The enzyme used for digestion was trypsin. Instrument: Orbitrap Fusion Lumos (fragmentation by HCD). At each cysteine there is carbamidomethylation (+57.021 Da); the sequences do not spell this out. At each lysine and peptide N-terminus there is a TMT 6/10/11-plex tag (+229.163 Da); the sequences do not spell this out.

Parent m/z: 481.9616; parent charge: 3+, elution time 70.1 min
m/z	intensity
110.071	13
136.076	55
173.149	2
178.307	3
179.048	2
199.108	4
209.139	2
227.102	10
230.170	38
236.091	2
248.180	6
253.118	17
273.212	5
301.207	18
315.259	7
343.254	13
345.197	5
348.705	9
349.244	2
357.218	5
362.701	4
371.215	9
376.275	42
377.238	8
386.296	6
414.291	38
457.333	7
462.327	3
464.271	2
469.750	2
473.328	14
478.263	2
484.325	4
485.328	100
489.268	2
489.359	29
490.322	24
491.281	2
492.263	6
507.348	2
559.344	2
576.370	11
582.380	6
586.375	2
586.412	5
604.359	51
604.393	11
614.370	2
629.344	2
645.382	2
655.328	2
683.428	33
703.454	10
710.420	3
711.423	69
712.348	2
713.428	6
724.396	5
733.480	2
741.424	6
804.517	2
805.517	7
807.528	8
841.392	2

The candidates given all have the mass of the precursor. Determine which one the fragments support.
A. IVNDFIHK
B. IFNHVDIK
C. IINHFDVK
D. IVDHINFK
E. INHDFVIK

B - IFNHVDIK.

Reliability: very strong
Peak identities: 110.07 imm(H), 230.17 cleaved tag, 315.26 a(1), 343.25 b(1), 362.70 b(4)-NH3++, 371.22 b(4)++, 376.28 y(1), 462.33 a(2), 469.75 b(6)-NH3++, 478.26 b(6)++, 489.36 y(2), 490.32 b(2), 576.37 a(3), 586.38 y(3)-H2O, 604.36 b(3), 703.45 y(4), 713.43 a(4), 724.40 b(4)-NH3, 741.42 b(4)